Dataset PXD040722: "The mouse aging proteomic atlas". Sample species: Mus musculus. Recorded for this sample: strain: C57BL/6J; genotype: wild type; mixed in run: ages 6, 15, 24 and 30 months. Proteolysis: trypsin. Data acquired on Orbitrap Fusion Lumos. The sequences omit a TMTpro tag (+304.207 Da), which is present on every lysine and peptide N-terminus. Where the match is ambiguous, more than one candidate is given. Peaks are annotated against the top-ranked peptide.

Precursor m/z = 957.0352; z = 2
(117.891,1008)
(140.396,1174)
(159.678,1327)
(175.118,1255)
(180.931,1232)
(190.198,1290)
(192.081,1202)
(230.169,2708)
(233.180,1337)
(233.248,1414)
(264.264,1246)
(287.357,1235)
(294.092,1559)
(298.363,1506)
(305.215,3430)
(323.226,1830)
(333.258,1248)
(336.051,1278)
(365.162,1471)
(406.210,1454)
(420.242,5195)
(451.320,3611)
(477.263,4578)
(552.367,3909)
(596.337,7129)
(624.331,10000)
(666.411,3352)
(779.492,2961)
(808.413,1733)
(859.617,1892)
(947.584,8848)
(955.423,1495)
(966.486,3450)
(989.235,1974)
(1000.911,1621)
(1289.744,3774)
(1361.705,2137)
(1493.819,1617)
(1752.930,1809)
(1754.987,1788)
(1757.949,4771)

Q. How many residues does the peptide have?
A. 13 residues in total.

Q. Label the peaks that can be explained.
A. 451.320 -> y1+ +K; 552.367 -> y2+ +T; 666.411 -> y3+ +N; 779.492 -> y4+ +L; 947.584 -> y6+ +PA; 1289.744 -> y10+; 1493.819 -> y12+ +GF; 420.242 -> b1+ +D; 477.263 -> b2+ +G; 624.331 -> b3+ +F; 808.413 -> b5+ +PS; 966.486 -> b7+ +GT; 1361.705 -> b11+; 596.337 -> a3+; 305.215 -> cleaved tag

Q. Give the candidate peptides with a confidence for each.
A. DGFPSGTPALNTK (prob. 99%)

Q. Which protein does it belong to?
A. Serine/threonine-protein kinase PAK 2 (Pak2, Q8CIN4), residues 148 to 160.